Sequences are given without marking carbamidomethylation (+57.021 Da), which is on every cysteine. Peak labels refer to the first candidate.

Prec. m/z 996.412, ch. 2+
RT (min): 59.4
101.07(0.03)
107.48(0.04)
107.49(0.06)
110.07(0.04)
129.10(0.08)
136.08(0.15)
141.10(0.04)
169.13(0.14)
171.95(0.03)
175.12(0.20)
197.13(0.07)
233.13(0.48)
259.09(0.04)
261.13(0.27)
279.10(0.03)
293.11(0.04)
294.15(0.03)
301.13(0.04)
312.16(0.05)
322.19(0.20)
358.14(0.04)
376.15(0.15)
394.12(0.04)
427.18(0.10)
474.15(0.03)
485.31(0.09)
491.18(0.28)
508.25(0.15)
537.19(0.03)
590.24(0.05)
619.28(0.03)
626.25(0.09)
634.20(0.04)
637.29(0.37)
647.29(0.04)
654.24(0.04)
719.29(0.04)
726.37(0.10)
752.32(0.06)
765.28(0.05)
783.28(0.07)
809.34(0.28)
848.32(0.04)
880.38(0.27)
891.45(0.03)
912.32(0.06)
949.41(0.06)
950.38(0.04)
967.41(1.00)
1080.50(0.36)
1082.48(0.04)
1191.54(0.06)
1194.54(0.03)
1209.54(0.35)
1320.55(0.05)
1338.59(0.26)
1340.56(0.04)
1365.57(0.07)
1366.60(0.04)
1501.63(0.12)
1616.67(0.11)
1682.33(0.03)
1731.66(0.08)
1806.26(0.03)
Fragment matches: y1 +R at 175.12; y2 +F at 322.19; y4 +GE at 508.25; y5 +E at 637.29; y6 +D at 752.32; y7 +G at 809.34; y8 +A at 880.38; y9 +S at 967.41; y10 +I at 1080.50; y11 +E at 1209.54; y12 +E at 1338.59; y13 +Y at 1501.63; y14 +D at 1616.67; b2 +M[Oxidation]L at 261.13; b3 +D at 376.15; b4 +D at 491.18; b5 +Y at 654.24; b6 +E at 783.28; b7 +E at 912.32; y5-H2O at 619.28; y9-H2O at 949.41; y9-NH3 at 950.38; b2-CH4SO at 197.13; b3-CH4SO at 312.16; b3-H2O at 358.14; b4-CH4SO at 427.18; b5-CH4SO at 590.24; b6-CH4SO at 719.29; b6-H2O at 765.28; a2 at 233.13; a5 at 626.25; internal EE at 259.09; internal DY at 279.10; internal YE at 293.11; internal DDY at 394.12; immonium Y at 136.08
Likeliest peptide: M[Oxidation]LDDYEEISAGDEGEFR (prob. 99%)
Formula: C83H122N20O35S | Matched intensity: 81% | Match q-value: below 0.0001 | Measured neutral mass: 1990.809 Da

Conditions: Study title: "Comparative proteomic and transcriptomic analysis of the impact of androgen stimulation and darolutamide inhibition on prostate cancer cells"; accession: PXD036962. Source organism: Homo sapiens. Sample conditions: strain: VCaP; material: prostate cancer cell line. Proteins were digested with trypsin. Fragment spectra were generated by HCD and measured on Q Exactive Plus.